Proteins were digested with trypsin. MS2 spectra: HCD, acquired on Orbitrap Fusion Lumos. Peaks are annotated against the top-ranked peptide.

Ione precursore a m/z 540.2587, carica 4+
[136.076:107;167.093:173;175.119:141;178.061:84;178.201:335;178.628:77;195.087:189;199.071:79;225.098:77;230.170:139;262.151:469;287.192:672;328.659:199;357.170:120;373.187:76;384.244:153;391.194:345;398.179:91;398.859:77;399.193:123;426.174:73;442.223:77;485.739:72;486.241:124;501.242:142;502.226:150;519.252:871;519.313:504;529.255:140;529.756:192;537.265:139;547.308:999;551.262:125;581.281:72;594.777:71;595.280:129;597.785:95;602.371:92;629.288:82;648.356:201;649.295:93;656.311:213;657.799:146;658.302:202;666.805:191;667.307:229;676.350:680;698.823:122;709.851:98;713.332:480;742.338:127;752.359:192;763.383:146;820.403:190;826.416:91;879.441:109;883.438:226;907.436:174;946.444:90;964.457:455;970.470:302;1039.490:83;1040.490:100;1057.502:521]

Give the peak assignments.
175.12 is y1+ +R, 262.15 is y2+ +S, 391.19 is y3+ +E, 519.25 is y4+ +Q, 656.31 is y5+ +H, 328.66 is y5++, 713.33 is y6+ +G, 357.17 is y6++, 826.42 is y7+ +L, 883.44 is y8+ +G, 442.22 is y8++, 970.47 is y9+ +S, 485.74 is y9++, 1057.50 is y10+ +S, 529.26 is y10++, 597.79 is y11++ +H, 398.86 is y11+++, 287.19 is b1+ +(+229.16)-G, 384.24 is b2+ +P, 547.31 is b3+ +Y, 676.35 is b4+ +E, 763.38 is b5+ +S, 820.40 is b6+ +G, 907.44 is b7+ +S, 964.46 is b8+ +G, 551.26 is b9++ +H, 594.78 is b10++ +S, 666.81 is b12++ +SG, 373.19 is y3-H2O+, 501.24 is y4-H2O+, 502.23 is y4-NH3+, 1039.49 is y10-H2O+, 946.44 is b8-H2O+, 629.29 is b11-H2O++, 657.80 is b12-H2O++, 519.31 is a3+, 648.36 is a4+, 879.44 is a7+, 167.09 is GH-CO internal, 195.09 is GH internal, 225.10 is HS internal, 136.08 is imm Y, 230.17 is cleaved tag, 658.30 is b12-H2O++ M+1, 667.31 is b12++ M+1, 1040.49 is y10-H2O+ M+1

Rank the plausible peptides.
* (+229.16)-GPYESGSGHSSGLGHQESR (confident, 99%)

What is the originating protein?
Hornerin (HRNR, Q86YZ3, Homo sapiens), residues 572 to 590.

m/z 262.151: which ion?
m/z 262.151, ion y2+, the last 2 residues (SR), charge 1+.

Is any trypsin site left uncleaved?
No site was missed.